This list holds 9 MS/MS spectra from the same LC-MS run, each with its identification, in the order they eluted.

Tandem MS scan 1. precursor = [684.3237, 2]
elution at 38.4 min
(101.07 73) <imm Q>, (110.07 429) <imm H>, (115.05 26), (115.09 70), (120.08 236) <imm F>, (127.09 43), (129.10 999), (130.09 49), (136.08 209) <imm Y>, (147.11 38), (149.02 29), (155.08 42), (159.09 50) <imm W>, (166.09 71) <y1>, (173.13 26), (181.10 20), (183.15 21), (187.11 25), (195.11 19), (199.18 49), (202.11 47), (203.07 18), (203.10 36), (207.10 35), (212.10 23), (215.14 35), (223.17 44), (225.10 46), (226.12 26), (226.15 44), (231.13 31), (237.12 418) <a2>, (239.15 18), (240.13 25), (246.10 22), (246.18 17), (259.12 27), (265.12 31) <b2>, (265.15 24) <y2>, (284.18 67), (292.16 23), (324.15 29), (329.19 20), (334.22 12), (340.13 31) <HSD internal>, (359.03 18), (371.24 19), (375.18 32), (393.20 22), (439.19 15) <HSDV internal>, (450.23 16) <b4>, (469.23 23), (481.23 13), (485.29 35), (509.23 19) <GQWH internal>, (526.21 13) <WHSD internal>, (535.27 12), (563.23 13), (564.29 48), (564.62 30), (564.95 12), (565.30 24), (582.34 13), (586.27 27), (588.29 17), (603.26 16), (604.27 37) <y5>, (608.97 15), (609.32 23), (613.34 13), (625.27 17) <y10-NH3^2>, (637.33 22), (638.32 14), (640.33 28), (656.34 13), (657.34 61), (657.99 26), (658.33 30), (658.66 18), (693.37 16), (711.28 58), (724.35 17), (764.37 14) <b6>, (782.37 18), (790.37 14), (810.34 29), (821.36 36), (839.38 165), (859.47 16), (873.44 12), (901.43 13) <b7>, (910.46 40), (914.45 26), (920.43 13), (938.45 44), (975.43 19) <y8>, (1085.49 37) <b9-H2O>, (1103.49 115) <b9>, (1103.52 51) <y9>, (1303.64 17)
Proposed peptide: TYKGQWHSDVF
P(correct): 99%
Mass error: +1.6 ppm; From protein: MORN repeat-containing protein 1 (MORN1, Q5T089); Protein positions: 177-187; Organism: Homo sapiens; Neutral mass: 1366.633 Da

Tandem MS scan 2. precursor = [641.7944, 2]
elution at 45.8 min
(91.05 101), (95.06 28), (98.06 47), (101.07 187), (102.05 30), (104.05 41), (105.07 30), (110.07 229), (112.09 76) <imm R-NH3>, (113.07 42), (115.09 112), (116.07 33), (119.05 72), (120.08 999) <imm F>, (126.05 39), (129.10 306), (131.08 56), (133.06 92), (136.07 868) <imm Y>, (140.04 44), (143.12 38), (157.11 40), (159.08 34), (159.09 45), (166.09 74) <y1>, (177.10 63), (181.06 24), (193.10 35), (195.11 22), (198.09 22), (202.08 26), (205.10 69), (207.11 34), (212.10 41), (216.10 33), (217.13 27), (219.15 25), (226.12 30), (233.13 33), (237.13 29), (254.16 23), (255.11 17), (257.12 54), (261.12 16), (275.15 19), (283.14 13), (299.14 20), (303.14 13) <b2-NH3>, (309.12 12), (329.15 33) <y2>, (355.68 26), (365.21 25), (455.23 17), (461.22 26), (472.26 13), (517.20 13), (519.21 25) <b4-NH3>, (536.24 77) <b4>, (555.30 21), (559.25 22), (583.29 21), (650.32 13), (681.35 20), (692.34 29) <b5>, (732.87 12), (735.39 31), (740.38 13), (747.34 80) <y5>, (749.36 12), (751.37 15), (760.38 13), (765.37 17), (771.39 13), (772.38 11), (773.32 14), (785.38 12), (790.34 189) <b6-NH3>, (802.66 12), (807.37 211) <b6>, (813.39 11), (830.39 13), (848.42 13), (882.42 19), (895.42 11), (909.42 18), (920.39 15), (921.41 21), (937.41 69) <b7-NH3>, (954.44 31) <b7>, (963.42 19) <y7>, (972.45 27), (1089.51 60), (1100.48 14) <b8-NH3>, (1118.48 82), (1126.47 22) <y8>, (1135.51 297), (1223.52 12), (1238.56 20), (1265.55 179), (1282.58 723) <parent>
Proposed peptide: RYTDRDFYF
P(correct): 99%
Mass error: -2.8 ppm; From protein: Mitochondrial ribosome and complex I assembly factor AltMIEF1 (MIEF1, L0R8F8); Protein positions: 24-32; Organism: Homo sapiens; Neutral mass: 1281.574 Da

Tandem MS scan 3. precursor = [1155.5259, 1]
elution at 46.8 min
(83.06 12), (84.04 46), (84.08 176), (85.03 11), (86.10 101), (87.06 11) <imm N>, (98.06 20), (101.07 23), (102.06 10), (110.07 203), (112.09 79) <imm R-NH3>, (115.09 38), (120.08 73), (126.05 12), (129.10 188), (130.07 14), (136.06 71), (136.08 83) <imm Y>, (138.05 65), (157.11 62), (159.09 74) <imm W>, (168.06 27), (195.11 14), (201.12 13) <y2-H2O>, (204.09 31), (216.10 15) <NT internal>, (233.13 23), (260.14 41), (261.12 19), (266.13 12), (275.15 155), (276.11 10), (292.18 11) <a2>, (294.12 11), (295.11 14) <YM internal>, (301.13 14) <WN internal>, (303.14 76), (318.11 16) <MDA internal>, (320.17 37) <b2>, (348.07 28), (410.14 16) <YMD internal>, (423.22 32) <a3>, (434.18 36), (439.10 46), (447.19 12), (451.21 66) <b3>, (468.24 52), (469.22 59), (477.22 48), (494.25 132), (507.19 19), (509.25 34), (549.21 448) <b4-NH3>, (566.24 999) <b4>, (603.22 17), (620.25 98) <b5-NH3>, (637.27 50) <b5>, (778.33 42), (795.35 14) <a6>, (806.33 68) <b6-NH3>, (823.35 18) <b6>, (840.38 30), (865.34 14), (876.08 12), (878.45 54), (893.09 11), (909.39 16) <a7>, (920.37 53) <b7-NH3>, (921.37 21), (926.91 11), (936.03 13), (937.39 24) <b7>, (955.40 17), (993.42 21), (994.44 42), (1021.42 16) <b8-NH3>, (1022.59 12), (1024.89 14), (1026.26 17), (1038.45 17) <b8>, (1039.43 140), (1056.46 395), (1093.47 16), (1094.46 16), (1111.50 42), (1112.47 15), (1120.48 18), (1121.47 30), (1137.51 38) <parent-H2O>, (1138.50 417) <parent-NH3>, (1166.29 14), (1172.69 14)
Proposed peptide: RYMDAWNTV
P(correct): 99%
Mass error: +0.6 ppm; From protein: Mitochondrial import inner membrane translocase subunit Tim13 (TIMM13, Q9Y5L4); Protein positions: 72-80; Organism: Homo sapiens; Neutral mass: 1154.519 Da

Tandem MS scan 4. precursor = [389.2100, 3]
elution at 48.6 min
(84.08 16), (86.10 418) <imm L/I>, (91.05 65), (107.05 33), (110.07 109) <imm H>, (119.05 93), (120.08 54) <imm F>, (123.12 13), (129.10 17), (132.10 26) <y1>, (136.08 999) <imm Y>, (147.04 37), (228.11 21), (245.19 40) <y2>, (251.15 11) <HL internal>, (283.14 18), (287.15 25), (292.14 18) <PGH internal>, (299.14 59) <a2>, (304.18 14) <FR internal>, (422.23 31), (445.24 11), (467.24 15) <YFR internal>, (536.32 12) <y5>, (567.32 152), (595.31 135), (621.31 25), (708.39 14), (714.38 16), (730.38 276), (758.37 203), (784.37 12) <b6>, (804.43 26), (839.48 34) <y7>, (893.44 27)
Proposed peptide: YYFRPGHLL
P(correct): 99%
Mass error: +0.1 ppm; From protein: Uncharacterized protein ZSWIM9 (ZSWIM9, Q86XI8); Protein positions: 133-141; Organism: Homo sapiens; Neutral mass: 1164.608 Da

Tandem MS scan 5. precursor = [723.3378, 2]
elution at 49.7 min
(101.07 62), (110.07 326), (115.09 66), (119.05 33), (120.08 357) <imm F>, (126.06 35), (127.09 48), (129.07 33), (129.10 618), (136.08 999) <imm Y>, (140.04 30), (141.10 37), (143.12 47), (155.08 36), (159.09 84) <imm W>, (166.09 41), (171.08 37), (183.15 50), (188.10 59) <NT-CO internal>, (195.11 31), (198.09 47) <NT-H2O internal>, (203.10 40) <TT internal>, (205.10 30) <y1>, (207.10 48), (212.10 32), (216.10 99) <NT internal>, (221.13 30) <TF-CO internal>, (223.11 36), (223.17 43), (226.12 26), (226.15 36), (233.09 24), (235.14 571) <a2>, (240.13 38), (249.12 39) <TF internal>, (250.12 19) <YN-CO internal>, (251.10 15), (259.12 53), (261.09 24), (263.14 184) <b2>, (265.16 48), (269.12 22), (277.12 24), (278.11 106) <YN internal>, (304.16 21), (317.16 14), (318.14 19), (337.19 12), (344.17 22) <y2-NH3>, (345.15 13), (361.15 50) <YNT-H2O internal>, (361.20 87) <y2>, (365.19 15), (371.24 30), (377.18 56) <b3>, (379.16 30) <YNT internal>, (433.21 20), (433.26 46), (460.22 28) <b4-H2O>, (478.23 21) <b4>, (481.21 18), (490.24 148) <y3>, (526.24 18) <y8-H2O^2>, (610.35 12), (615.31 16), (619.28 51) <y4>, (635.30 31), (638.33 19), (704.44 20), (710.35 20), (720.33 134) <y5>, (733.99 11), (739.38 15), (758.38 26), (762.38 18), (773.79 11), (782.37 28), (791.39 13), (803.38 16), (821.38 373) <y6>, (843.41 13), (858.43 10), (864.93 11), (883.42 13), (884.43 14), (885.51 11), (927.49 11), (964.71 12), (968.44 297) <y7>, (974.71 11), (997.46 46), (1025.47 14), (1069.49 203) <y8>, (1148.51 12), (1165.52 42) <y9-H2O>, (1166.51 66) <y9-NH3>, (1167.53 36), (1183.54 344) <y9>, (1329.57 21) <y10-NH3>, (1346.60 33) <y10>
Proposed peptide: VYNTFTTEERW
P(correct): 99%
Mass error: -0.9 ppm; From protein: Zinc finger protein 770 (ZNF770, Q6IQ21); Protein positions: 129-139; Organism: Homo sapiens; Neutral mass: 1444.661 Da

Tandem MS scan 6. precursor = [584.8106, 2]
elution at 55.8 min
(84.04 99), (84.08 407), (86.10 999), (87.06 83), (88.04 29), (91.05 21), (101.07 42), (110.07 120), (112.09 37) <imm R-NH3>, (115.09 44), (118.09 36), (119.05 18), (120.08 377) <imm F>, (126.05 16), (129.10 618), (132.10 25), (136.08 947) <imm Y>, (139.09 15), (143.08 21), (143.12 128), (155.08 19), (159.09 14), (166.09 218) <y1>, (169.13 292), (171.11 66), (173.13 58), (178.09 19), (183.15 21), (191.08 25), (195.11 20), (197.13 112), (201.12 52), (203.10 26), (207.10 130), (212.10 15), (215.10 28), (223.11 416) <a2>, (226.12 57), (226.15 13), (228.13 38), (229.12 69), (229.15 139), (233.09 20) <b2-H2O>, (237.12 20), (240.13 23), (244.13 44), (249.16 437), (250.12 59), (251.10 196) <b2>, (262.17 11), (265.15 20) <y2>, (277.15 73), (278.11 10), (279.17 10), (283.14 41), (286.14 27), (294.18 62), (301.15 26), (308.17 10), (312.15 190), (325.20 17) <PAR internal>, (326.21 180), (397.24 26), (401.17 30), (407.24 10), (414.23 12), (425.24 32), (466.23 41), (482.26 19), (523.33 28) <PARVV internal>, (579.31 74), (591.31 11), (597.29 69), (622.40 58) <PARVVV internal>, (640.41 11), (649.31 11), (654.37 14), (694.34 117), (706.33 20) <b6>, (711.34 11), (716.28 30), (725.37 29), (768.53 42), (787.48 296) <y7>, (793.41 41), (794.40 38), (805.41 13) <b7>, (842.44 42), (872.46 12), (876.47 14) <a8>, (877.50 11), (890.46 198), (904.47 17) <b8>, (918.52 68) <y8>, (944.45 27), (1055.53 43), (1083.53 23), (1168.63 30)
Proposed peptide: SYMPARVVVF
P(correct): 90%
Mass error: -3.8 ppm; From protein: Cullin-9 (CUL9, Q8IWT3); Protein positions: 1228-1237; Organism: Homo sapiens; Neutral mass: 1167.607 Da

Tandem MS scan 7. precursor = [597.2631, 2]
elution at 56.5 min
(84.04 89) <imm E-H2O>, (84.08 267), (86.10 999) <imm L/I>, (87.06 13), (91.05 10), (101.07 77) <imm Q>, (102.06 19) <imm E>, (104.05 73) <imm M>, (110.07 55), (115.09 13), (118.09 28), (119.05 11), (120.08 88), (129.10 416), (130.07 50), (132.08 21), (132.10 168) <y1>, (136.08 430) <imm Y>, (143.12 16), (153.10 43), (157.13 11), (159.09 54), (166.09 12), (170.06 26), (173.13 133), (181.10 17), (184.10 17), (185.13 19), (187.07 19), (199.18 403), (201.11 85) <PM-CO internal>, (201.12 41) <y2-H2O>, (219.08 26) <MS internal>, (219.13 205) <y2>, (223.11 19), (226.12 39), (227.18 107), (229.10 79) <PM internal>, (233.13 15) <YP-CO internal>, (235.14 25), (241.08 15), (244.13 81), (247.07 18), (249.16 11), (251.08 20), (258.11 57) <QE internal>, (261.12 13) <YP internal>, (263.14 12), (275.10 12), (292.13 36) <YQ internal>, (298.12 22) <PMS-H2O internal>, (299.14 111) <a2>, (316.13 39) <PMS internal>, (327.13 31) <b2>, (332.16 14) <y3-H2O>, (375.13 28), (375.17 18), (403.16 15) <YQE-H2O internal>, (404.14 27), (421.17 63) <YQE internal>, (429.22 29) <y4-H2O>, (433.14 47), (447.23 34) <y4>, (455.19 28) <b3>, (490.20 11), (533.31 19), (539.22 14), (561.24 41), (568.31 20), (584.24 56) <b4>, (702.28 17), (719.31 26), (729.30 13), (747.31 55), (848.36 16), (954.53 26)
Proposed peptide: YYQEYPMSI
P(correct): 99%
Mass error: +0.5 ppm; From protein: Sodium-dependent multivitamin transporter (SLC5A6, Q9Y289); Protein positions: 318-326; Organism: Homo sapiens; Neutral mass: 1192.512 Da

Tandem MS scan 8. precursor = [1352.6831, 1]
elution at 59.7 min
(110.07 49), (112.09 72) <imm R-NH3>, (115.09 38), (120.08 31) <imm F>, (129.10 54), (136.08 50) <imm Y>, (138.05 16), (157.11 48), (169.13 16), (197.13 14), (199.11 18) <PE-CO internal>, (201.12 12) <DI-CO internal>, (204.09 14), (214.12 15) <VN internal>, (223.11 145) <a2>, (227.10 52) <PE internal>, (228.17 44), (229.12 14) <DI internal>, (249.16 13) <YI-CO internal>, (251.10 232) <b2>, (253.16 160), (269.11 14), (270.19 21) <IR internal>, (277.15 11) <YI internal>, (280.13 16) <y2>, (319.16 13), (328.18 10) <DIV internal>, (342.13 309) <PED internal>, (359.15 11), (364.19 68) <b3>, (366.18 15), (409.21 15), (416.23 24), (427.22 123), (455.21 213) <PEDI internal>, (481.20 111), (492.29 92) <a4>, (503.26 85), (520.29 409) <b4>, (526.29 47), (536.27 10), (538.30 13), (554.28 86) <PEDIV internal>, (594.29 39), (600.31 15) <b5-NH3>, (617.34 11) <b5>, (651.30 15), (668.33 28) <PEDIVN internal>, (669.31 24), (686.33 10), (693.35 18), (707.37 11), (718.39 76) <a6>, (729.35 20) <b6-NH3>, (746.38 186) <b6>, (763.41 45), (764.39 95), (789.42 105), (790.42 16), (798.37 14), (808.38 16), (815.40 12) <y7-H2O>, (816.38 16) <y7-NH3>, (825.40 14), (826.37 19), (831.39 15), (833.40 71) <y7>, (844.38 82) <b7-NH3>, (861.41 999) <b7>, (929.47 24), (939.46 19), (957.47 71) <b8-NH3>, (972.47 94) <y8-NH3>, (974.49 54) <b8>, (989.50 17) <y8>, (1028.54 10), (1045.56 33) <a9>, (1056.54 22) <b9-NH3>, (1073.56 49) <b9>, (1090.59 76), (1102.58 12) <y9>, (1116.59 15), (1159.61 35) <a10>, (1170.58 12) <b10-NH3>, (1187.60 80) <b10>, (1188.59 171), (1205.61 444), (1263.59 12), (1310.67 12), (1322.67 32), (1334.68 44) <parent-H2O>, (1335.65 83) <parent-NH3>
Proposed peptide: SYIRPEDIVNF
P(correct): 99%
Mass error: -1.0 ppm; Neutral mass: 1351.676 Da

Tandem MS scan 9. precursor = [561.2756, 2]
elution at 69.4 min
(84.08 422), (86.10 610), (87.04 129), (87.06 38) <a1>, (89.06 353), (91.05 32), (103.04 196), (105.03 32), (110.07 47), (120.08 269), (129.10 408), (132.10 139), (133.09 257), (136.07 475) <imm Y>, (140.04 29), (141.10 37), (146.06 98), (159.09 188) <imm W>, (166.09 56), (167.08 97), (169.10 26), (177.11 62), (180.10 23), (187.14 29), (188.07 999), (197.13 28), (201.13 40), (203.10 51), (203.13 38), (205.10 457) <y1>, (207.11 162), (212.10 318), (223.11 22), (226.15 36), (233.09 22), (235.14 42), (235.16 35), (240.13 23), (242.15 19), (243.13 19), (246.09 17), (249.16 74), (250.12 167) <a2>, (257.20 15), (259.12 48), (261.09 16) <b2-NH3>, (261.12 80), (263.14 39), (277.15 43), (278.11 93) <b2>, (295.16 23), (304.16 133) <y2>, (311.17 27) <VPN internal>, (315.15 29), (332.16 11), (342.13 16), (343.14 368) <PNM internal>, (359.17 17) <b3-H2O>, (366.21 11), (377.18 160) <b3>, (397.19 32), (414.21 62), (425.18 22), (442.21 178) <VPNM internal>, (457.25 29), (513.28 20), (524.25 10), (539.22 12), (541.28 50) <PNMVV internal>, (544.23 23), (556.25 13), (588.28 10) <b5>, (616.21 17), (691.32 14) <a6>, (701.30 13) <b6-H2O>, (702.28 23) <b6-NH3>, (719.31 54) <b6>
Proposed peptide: NYVPNMVVW
P(correct): 99%
Mass error: -0.8 ppm; From protein: Nck-associated protein 1 (NCKAP1, Q9Y2A7); Protein positions: 690-698; Organism: Homo sapiens; Neutral mass: 1120.537 Da

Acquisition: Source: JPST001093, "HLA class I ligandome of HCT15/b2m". organism=Homo sapiens. Sample preparation did not include digestion with a protease. The data come from Q Exactive.